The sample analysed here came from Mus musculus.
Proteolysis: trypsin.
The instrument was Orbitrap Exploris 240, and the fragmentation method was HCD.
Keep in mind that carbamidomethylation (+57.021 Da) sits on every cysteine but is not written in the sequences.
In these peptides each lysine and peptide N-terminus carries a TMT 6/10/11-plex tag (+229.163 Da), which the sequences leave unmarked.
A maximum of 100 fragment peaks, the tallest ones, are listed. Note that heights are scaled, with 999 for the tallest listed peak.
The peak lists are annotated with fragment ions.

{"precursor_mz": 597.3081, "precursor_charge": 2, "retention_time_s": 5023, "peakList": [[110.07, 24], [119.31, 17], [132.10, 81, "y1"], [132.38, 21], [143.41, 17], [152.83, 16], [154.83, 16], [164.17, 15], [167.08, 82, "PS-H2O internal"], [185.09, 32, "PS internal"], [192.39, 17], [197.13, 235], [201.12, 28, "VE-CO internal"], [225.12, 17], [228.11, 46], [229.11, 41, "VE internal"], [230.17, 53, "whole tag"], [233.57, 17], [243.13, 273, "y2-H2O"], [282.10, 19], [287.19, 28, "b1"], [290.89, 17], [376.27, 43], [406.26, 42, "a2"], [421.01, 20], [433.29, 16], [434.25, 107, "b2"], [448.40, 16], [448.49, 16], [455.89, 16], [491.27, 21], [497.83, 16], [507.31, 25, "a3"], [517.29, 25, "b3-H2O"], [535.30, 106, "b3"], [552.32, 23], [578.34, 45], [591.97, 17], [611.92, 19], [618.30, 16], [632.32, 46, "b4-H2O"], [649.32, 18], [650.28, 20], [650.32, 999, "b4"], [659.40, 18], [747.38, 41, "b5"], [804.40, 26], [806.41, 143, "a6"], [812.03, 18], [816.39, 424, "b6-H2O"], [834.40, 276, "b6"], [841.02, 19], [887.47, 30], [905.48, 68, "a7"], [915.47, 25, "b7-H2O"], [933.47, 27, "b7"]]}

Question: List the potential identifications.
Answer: GFTDPSVEI
Confidence: 99%